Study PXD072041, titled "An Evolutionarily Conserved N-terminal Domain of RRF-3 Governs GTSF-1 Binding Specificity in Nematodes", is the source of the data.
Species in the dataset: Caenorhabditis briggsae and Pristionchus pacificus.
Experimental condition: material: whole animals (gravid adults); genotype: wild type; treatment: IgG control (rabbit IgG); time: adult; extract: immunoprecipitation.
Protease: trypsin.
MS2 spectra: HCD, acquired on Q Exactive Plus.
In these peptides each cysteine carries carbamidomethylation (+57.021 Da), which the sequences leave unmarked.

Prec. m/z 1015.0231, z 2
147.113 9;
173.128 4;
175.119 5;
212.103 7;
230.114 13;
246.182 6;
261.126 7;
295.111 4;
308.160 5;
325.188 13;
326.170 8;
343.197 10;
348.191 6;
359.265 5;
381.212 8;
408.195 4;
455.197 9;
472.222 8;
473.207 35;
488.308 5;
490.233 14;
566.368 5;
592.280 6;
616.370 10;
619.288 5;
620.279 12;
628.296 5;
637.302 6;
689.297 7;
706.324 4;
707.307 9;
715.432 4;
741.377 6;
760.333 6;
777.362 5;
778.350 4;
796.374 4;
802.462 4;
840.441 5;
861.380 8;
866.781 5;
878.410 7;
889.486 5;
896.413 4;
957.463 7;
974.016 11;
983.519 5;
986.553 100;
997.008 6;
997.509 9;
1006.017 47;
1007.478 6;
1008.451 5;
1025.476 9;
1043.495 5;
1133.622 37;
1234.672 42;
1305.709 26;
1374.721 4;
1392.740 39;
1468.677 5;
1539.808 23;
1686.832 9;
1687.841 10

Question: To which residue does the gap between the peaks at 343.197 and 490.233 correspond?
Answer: Observed difference: 147.036. Matching residue: methionine (M) with oxidation. Residue mass: 147.035.

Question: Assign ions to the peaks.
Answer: 147.113 (y_1) | 246.182 (y_2) | 359.265 (y_3) | 488.308 (y_4) | 616.370 (y_5) | 715.432 (y_6) | 802.462 (y_7) | 986.553 (y_9) | 1133.622 (y_10) | 1234.672 (y_11) | 1305.709 (y_12) | 1392.740 (y_13) | 1539.808 (y_14) | 1686.832 (y_15) | 230.114 (b_2) | 343.197 (b_3) | 490.233 (b_4) | 637.302 (b_5) | 896.413 (b_8) | 1043.495 (b_9) | 1374.721 (y_13-H2O) | 212.103 (b_2-H2O) | 325.188 (b_3-H2O) | 326.170 (b_3-NH3) | 472.222 (b_4-H2O) | 473.207 (b_4-NH3) | 619.288 (b_5-H2O) | 620.279 (b_5-NH3) | 706.324 (b_6-H2O) | 707.307 (b_6-NH3) | 777.362 (b_7-H2O) | 778.350 (b_7-NH3) | 878.410 (b_8-H2O) | 1025.476 (b_9-H2O) | 1006.017 (precursor-H2O^2) | 261.126 (LM(ox) internal) | 295.111 (M(ox)F internal) | 408.195 (LM(ox)F internal) | 628.296 (PSSVQE internal) | 1687.841 (y_15 iso1)

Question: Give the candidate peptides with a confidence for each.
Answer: QTLM(ox)FSATFPSSVQELVK (0.99)

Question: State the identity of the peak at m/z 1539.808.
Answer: Identity of m/z 1539.808: y_14 - the last 14 residues (FSATFPSSVQELVK), charge 1+.

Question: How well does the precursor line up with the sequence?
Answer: Calc. m/z 1015.0192, error +3.9 ppm.

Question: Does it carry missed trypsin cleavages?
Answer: No missed sites.